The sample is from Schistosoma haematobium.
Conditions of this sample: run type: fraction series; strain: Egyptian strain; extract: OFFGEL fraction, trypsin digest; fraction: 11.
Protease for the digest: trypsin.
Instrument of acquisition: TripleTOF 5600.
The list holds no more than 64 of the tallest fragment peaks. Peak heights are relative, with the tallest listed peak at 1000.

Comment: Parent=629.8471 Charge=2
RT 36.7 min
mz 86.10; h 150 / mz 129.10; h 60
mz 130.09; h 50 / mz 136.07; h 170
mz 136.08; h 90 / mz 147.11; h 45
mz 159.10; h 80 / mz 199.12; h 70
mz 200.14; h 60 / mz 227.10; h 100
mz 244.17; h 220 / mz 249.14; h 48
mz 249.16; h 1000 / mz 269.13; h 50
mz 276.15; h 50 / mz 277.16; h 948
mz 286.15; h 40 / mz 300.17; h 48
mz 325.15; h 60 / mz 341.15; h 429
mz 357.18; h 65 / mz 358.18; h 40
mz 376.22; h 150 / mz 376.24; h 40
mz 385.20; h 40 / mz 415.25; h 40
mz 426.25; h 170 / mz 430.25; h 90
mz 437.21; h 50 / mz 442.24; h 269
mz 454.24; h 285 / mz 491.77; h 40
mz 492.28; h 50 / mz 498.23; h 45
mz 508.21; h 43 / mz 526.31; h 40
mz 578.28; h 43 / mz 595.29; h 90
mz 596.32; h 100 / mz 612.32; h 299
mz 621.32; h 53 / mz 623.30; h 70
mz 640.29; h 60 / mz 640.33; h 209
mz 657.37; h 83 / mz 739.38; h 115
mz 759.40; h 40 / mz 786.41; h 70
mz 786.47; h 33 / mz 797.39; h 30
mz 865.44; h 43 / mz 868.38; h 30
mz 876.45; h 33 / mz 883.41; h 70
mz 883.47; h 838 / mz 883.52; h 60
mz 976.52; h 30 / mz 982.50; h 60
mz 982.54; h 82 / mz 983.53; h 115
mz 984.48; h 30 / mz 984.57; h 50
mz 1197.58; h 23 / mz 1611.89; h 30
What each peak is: 249.16: a2 | 277.16: b2 | 883.47: y7 | 341.15: int. PEN | 442.24: y7++ | 244.17: y2 | 136.07: imm Y | 376.22: b3 | 86.10: imm L/I | 227.10: int. PE | 430.25: y3 | 657.37: y5 | 982.54: y8 | 786.41: y6 | 129.10: y1-H2O | 130.09: y1-NH3 | 147.11: y1 | 526.31: y4-NH3 | 385.20: y6-NH3++ | 491.77: y8++
Likeliest peptide: LYVPENLWPK
Probability: 99%
Modified residues: none
Mass error: +3.1 ppm
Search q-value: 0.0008
Measured neutral mass: 1257.680 Da
Residues the ladder does not order: L1-Y2, N6-L7